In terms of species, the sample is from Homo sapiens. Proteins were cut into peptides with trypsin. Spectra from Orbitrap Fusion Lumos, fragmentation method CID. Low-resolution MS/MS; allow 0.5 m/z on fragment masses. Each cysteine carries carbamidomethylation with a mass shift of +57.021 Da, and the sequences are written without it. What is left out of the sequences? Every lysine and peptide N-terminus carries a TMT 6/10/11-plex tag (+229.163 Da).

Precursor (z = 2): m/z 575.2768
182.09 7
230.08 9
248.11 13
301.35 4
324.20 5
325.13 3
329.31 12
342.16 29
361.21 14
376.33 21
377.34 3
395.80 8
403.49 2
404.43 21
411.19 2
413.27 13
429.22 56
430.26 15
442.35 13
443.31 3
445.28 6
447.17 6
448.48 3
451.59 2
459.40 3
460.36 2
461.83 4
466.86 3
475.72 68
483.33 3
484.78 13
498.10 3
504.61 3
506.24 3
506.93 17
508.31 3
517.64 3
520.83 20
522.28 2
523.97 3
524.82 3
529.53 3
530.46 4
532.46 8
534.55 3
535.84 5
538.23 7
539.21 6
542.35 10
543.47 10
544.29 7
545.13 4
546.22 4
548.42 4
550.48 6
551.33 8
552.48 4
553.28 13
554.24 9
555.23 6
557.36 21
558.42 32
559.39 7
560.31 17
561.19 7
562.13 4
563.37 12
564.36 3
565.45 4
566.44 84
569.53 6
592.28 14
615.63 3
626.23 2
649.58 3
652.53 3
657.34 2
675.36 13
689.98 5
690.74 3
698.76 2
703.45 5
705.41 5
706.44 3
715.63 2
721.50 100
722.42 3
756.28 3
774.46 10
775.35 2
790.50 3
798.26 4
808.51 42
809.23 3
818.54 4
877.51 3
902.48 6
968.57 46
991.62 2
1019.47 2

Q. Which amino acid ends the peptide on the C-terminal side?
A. Y, that is, tyrosine.

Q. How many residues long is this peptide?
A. Residue count: 7.

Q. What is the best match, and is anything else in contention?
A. SQLYSCY
Estimated confidence: 95%
Other contenders: -

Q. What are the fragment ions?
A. 182.09: y_1, 342.16: y_2, 429.22: y_3, 592.28: y_4, 705.41: y_5, 445.28: b_2, 558.42: b_3, 721.50: b_4, 808.51: b_5, 968.57: b_6, 324.20: y_2-18, 411.19: y_3-18, 703.45: b_4-18, 790.50: b_5-18, 530.46: a_3, 566.44: precursor-18^2, 430.26: y_3 13C, 559.39: b_3 13C, 706.44: y_5 13C, 722.42: b_4 13C

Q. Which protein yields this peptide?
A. Alpha-tocopherol transfer protein-like (TTPAL, Q9BTX7), residues 336 to 342.

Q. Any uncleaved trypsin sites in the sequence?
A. Count: 0.